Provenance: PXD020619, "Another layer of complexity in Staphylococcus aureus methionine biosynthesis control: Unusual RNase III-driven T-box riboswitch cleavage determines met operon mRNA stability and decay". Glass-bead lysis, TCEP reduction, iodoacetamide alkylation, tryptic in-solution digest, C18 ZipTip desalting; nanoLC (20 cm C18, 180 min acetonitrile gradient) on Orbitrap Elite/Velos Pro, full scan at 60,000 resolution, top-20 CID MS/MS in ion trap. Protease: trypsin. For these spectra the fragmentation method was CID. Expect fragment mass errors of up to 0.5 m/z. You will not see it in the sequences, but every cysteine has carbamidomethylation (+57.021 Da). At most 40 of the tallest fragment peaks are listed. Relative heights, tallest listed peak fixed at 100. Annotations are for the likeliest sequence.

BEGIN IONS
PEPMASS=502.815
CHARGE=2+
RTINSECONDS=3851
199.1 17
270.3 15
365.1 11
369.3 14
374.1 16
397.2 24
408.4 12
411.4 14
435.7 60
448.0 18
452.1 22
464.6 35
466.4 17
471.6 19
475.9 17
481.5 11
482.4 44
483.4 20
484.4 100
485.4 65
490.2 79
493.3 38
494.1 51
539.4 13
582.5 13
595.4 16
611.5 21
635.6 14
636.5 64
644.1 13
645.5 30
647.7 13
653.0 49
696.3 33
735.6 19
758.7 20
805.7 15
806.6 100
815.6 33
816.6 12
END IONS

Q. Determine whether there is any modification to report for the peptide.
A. Yep: a heavy SILAC label on K10.

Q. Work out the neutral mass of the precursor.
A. Neutral mass = 2 × (m/z − 1.00728) = 1003.615 Da.

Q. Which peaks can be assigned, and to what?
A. [(466.4, "y4"), (636.5, "y6"), (806.6, "y8"), (539.4, "b6"), (408.4, "b5-H2O"), (270.3, "y2 or b3"), (369.3, "y3 or b4"), (735.6, "y7 or b8"), (494.1, "p-H2O++")]

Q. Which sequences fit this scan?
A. VVAVGLPVDK[Label:13C(6)15N(2)] (99%)

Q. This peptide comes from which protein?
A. Alcohol dehydrogenase (adh, Q99W07), residues 257 to 266.